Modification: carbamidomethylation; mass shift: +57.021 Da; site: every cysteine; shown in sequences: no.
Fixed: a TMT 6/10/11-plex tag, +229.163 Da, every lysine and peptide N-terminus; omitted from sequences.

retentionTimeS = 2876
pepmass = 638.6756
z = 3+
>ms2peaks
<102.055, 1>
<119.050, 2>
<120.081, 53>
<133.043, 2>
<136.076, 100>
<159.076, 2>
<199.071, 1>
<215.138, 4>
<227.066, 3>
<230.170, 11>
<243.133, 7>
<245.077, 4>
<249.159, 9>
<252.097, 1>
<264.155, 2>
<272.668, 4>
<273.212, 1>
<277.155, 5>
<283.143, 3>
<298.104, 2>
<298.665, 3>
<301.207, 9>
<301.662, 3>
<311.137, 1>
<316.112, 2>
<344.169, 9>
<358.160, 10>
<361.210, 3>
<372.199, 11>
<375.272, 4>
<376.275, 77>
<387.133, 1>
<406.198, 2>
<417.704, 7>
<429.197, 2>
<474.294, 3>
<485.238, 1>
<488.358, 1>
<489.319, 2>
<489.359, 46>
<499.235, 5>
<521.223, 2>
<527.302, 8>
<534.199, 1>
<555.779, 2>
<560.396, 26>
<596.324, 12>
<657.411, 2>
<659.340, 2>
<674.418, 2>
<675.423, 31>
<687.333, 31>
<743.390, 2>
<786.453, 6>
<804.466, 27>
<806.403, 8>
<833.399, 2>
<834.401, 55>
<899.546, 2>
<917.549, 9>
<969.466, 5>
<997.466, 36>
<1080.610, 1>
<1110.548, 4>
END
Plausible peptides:
1. APECFYIEDALK, 0.99
Molecular formula: C82[13C]8H138N16[15N]2O25S
Calculated monoisotopic mass: 1913.0010 Da
Intensity explained: 88%
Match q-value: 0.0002
Protein: Malate dehydrogenase (DQK91_21620, A0A6P1ZBZ7)
Neutral mass: 1913.005 Da
Annotated peaks:
y1 376.275
y2 489.359
y3 560.396
y4 675.423
y5 804.466
y6 917.549
y7 1080.610
b1 301.207
b3 527.302
b4 687.333
b5 834.401
b6 997.466
b7 1110.548
y4-H2O 657.411
y5-H2O 786.453
y6-H2O 899.546
a1 273.212
a4 659.340
a5 806.403
a6 969.466
int IE-CO 215.138
int ED-H2O 227.066
int IE 243.133
int ED 245.077
int YI-CO 249.159
int YI 277.155
int FY-CO 283.143
int EDA-H2O 298.104
int FY 311.137
int EDA 316.112
int IED 358.160
int PEC 387.133
int YIE 406.198
int IEDA 429.197
int YIED 521.223
int PECF 534.199
Imm-E 102.055
Imm-F 120.081
Imm-C(cam) 133.043
Imm-Y 136.076
tag ion 230.170

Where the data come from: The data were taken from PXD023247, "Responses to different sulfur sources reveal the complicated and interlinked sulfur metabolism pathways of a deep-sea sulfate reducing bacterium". The sample derives from Oceanidesulfovibrio marinus. Experimental condition: run type: fraction series; strain: CS1; material: cells. Protein digestion was performed with trypsin. Measured on Q Exactive Plus (HCD).